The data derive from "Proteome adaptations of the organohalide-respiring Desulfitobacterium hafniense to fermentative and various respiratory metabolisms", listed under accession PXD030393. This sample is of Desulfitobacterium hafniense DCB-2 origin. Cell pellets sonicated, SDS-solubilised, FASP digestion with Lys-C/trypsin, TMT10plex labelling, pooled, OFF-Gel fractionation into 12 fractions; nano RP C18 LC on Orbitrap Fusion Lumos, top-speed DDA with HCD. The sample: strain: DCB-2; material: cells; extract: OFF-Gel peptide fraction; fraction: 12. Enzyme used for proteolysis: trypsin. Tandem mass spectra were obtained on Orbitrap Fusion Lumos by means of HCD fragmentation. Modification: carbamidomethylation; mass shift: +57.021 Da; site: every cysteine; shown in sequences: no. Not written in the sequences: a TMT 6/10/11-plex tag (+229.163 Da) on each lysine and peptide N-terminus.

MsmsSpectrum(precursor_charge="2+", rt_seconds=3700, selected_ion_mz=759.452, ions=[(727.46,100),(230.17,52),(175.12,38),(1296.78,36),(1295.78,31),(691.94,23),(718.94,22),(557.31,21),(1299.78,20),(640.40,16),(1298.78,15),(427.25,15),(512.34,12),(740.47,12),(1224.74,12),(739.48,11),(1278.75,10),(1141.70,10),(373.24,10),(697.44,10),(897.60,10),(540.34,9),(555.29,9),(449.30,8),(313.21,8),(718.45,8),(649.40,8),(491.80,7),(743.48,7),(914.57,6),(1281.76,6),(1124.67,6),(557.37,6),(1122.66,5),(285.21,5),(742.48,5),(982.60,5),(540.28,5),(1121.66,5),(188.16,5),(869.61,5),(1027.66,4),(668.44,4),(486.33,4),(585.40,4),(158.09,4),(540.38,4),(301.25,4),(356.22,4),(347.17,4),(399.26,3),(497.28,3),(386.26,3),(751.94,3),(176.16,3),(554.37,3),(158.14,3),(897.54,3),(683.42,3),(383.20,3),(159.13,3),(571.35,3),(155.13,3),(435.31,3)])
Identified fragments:
175.12,y1
347.17,y3
557.31,y5
914.57,y6
1027.66,y7
1141.70,y8
571.35,y8++
158.09,y1-NH3
540.28,y5-NH3
897.54,y6-NH3
1124.67,y8-NH3
427.25,b2-CH4SO
540.34,b3-CH4SO
897.60,b4-CH4SO
727.46,parent-CH4SO++
230.17,whole tag
Candidate peptides:
* M[Oxidation]NIKPLGDR, 90%
PTMs: oxidation on M1
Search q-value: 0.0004
Taxon: Desulfitobacterium hafniense
Observed mass: 1516.889 Da